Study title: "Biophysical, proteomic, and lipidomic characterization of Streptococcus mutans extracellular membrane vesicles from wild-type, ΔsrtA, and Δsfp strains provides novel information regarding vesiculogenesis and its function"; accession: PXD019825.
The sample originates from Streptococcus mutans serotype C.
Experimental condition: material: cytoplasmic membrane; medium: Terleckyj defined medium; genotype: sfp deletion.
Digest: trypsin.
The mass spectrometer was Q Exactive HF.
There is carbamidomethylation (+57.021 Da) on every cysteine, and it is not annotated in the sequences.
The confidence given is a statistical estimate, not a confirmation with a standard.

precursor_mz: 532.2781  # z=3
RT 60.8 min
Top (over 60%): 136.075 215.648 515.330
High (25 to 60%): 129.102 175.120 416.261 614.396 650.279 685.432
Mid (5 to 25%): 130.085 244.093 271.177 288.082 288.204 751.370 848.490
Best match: DGDYKAPYAVVQLR
Chance of being right: 0.99
Lower-ranked matches: n/a
Monoisotopic mass: 1593.8151 Da; Precursor error: -1.7 ppm; Matched intensity: 73%; Backbone bonds with an ion: 9 of 13; Organism: Streptococcus mutans; Observed mass: 1593.812 Da
Marked peaks:
175.120  y1
288.204  y2
416.261  y3
515.330  y4
614.396  y5
685.432  y6
848.490  y7
288.082  b3
650.279  b6
271.177  y2-NH3
136.075  imm. Y